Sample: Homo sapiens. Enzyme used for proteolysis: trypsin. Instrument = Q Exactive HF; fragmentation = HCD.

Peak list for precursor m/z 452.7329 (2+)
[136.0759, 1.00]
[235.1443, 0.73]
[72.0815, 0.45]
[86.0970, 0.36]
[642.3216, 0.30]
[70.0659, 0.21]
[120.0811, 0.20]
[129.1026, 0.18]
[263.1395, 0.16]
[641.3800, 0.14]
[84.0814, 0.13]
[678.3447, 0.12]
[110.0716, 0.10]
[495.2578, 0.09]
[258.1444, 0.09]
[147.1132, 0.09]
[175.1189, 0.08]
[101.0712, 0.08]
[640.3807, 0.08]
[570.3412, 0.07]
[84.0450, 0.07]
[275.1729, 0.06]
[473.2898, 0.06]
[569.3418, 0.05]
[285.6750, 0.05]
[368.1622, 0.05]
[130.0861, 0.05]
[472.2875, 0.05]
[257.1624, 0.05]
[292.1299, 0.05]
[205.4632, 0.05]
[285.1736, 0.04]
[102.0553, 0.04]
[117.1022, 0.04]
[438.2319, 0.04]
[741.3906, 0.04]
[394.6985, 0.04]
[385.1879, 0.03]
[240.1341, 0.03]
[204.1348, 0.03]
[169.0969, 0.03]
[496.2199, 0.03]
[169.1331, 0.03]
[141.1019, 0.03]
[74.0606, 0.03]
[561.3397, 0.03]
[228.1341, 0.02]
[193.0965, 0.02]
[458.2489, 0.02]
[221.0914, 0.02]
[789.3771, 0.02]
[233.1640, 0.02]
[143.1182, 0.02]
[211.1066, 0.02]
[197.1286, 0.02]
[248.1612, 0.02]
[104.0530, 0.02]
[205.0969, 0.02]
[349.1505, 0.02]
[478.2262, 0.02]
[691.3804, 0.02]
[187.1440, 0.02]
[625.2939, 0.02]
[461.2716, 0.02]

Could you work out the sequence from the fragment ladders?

The precursor at m/z 452.7329 with charge 2+ has a neutral mass of 903.451 Da.

y series from the C-terminal end, starting value H2O + H+ (19.018):
y1 147.1132: +128.0954 = K
y2 275.1729: +128.0597 = Q
y3 438.2319: +163.0590 = Y
y4 495.2578: +57.0259 = G
y5 642.3216: +147.0638 = F
y6 741.3906: +99.0690 = V
End of the y ladder to MH+: 163.07 = Y

The matched peptide is YVFGYQK, calculated mass 903.449 Da.

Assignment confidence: confident
Assigned peaks:
ion	m/z
y1	147.1132
y2	275.1729
y3	438.2319
y4	495.2578
y5	642.3216
y6	741.3906
b2	263.1395
y1-H2O	129.1026
y1-NH3	130.0861
y2-H2O	257.1624
y2-NH3	258.1444
y4-NH3	478.2262
y5-NH3	625.2939
a2	235.1443
internal GY-CO	193.0965
internal FG	205.0969
internal GY	221.0914
internal YQ	292.1299
internal GYQ	349.1505
internal FGY	368.1622
internal FGYQ	496.2199
immonium V	72.0815
immonium Q-NH3	84.0450
immonium K-NH3	84.0814
immonium Q	101.0712
immonium F	120.0811
immonium Y	136.0759